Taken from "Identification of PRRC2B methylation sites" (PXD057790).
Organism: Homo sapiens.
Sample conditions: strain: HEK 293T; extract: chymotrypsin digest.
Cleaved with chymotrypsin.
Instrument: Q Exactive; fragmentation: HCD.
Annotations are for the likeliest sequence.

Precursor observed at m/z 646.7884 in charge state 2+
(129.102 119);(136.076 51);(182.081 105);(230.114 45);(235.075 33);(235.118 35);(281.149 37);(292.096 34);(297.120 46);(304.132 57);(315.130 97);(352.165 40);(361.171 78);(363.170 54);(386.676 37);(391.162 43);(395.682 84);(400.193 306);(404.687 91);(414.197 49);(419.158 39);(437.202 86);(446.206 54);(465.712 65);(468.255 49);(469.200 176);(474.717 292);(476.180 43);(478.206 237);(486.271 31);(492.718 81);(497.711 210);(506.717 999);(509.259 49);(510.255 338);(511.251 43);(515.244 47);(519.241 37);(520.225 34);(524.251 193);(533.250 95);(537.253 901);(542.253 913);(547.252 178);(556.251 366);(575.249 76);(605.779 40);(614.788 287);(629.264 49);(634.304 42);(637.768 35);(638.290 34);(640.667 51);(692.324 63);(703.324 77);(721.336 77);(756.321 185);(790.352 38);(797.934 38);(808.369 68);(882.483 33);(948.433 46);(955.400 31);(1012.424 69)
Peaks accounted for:
- 182.081: y1 +Y
- 281.149: y2 +V
- 756.321: y7
- 400.193: b3 +RQD
- 537.253: b4 +H
- 634.304: b5 +P
- 721.336: b6 +S
- 361.171: b6++
- 808.369: b7 +S
- 404.687: b7++
- 955.400: b8 +M[Oxidation]
- 478.206: b8++
- 1012.424: b9 +G
- 506.717: b9++
- 556.251: b10++ +V
- 692.324: y7-CH4SO
- 519.241: b4-H2O
- 520.225: b4-NH3
- 703.324: b6-H2O
- 352.165: b6-H2O++
- 790.352: b7-H2O
- 395.682: b7-H2O++
- 469.200: b8-H2O++
- 948.433: b9-CH4SO
- 497.711: b9-H2O++
- 509.259: a4
- 614.788: precursor-CH4SO++
- 235.075: SM[Oxidation] internal
- 235.118: HP internal
- 292.096: SM[Oxidation]G internal
- 304.132: M[Oxidation]GV internal
- 391.162: SM[Oxidation]GV internal
- 419.158: PSSM[Oxidation] internal
- 476.180: PSSM[Oxidation]G internal
- 575.249: PSSM[Oxidation]GV internal
- 136.076: Y immonium
Plausible peptides: {"RQDHPSSM[Oxidation]GVY": 0.99}
Mods: oxidation on M8; Chemical formula: C53H81N17O19S; Precursor error: +0.6 ppm; Bonds covered: 8 of 10; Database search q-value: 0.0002; Protein's organism: Homo sapiens; Neutral mass: 1291.562 Da; Stretches of unproven order: R1-D3